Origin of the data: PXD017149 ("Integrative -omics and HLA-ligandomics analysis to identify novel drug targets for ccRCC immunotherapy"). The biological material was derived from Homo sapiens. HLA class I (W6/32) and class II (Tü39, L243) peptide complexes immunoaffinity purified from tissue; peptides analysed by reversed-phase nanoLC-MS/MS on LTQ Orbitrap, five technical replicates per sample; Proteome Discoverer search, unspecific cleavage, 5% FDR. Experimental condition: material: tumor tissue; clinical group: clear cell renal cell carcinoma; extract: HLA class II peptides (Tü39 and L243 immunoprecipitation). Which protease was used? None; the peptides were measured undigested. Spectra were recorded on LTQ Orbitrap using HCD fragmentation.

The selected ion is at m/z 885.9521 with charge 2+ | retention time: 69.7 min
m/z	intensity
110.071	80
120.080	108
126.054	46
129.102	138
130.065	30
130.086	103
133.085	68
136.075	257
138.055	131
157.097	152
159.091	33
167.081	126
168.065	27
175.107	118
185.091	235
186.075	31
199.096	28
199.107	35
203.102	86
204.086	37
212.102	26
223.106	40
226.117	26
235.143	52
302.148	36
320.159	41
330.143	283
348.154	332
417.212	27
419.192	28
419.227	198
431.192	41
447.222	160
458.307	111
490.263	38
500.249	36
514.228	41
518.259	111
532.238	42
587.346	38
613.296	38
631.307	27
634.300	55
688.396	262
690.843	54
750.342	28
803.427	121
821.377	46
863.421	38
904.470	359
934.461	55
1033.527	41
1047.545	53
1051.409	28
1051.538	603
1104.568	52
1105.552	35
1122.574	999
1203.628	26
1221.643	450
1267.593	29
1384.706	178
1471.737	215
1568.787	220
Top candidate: TTPSYVAFTDTERLIG
Est. probability: 99%
Alternatives: n/a
Formula: C79H123N19O27
Theoretical neutral mass: 1769.8836 Da
Bonds covered: 11 of 15
Observed mass: 1769.890 Da
Order not shown by the fragments: R13-G16
Ions assigned: 120.080 -> imm(F); 136.075 -> imm(Y); 175.107 -> a2; 185.091 -> b2-H2O; 199.107 -> int(TP); 203.102 -> b2; 302.148 -> int(AFT-H2O); 320.159 -> int(AFT); 330.143 -> int(PSY-H2O); 348.154 -> int(PSY); 419.227 -> int(VAFT); 447.222 -> int(PSYV); 458.307 -> y4; 518.259 -> int(PSYVA); 532.238 -> b5-H2O; 587.346 -> y5; 631.307 -> b6-H2O; 688.396 -> y6; 803.427 -> y7; 904.470 -> y8; 1033.527 -> y9-H2O; 1051.538 -> y9; 1104.568 -> y10-H2O; 1105.552 -> y10-NH3; 1122.574 -> y10; 1203.628 -> y11-H2O; 1221.643 -> y11; 1384.706 -> y12; 1471.737 -> y13; 1568.787 -> y14